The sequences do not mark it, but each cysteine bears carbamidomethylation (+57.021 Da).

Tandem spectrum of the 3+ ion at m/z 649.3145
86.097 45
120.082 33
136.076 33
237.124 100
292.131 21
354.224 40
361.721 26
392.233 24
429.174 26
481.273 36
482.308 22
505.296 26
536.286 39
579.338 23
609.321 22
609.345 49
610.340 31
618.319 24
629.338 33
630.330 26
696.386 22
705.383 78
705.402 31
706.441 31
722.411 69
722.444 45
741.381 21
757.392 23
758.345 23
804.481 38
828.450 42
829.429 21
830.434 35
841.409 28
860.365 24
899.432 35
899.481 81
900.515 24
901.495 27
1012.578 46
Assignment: TYPDTDSFNTVAEITGSK
Est. probability: 0.60
Peak identities: 86.10 = L/I immonium, 120.08 = F immonium, 136.08 = Y immonium, 237.12 = a2, 505.30 = y5, 618.32 = y12-H2O++, 705.38 = y7, 841.41 = y16++

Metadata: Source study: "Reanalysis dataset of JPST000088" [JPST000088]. This one is from Homo sapiens. Digestion was done with trypsin. Which instrument? TripleTOF 5600.